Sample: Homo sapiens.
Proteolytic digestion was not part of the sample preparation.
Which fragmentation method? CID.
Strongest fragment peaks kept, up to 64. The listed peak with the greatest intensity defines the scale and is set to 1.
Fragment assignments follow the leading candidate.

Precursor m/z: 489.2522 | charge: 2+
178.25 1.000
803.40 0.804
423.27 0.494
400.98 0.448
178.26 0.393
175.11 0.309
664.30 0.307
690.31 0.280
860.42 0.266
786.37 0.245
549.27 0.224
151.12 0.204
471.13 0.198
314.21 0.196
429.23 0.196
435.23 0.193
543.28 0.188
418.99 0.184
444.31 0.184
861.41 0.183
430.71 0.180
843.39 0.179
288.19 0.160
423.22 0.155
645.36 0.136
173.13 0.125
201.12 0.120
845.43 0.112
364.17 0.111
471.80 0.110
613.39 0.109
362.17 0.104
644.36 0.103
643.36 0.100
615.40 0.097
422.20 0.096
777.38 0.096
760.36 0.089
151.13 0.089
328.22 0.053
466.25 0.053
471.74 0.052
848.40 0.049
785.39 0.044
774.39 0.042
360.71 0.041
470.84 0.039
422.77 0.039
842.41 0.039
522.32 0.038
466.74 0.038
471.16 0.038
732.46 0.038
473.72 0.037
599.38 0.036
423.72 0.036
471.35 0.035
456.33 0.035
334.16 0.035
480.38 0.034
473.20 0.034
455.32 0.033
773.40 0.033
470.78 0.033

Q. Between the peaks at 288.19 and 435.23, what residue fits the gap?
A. The two peaks differ by 147.04; this matches methionine (M) with oxidation, residue mass 147.04.

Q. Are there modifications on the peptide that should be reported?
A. Yes, it bears oxidation on M6.

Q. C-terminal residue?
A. Valine, written V.

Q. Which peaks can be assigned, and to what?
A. 175.11 y2, 288.19 y3, 435.23 y4, 549.27 y5, 664.30 y6, 777.38 y7, 201.12 b2, 314.21 b3, 429.23 b4, 543.28 b5, 690.31 b6, 803.40 b7, 860.42 b8, 760.36 y7-NH3, 785.39 b7-H2O, 786.37 b7-NH3, 842.41 b8-H2O, 843.39 b8-NH3, 173.13 a2

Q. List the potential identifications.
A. SLLDNM[Oxidation]IGV
Estimated probability: 99%
Also possible: nothing close

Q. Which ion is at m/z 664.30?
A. The m/z 664.30 peak is y6, meaning the last 6 residues (DNMIGV), charge 1+.

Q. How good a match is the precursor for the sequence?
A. The theoretical value, m/z 489.2522, yields a relative error of -0.1 ppm.

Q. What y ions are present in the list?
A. y2, y3, y4, y5, y6 and y7.